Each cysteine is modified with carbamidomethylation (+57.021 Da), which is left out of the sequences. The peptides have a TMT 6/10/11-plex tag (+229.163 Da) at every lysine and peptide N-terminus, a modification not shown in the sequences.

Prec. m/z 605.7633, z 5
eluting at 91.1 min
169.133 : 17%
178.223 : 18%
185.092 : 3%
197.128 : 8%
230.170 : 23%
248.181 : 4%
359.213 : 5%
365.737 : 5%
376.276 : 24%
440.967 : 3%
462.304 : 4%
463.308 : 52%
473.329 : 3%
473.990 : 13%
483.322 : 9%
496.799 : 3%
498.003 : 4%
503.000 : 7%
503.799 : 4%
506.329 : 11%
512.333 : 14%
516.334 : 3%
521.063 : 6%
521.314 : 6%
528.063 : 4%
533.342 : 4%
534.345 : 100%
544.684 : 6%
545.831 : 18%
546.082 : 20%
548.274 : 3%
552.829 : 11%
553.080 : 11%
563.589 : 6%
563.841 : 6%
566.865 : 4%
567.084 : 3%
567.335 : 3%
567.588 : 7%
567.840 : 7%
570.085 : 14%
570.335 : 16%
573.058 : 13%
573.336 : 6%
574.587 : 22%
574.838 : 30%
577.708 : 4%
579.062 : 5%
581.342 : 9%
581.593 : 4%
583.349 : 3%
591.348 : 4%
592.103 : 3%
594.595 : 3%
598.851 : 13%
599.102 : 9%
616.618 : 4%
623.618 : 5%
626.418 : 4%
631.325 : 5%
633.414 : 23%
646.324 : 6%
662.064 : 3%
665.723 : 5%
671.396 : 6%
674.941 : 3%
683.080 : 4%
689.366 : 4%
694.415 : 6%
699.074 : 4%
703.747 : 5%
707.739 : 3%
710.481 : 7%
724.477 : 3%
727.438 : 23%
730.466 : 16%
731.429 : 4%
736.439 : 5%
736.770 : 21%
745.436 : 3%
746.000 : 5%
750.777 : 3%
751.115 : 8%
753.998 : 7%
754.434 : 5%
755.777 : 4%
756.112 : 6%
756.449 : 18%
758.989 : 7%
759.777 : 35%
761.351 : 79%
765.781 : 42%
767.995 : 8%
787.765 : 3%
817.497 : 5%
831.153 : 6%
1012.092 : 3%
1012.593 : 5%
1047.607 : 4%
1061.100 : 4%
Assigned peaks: 534.35 (y3), 761.35 (b5), 463.31 (y2), 765.78 (b15^3+), 376.28 (y1), 230.17 (intact tag), 633.41 (y4), 736.77 (b14^3+), 730.47 (y5), 671.40 (b12^3+), 831.15 (b17^3+), 646.32 (b4), 817.50 (y6), 359.21 (b1), 365.74 (y5^2+), 703.75 (b13^3+), 516.33 (y3-18)
Top hit: ETGEDVRKPKPSPVSPVASK [99%]
Elemental formula: C123[13C]16H234N30[15N]4O39 | Error: +0.3 ppm | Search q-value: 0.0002 | Protein's organism: Mus musculus | Measured neutral mass: 3023.780 Da | Order not shown by the fragments: T2-E4, V6-S12

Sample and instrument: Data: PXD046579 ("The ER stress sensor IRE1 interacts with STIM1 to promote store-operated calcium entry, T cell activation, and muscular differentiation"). organism=Mus musculus. Sample details: strain: mouse embryonic fibroblasts; material: cells; medium: 25 mM glucose medium; extract: Fe-NTA phosphopeptide enrichment; mixed genotypes: IRE1 knockout and IRE1 knockout with IRE1-HA re-expression. Peptides were produced with trypsin as the protease. Mass spectrometer: Orbitrap Fusion Lumos. Fragmentation method: HCD.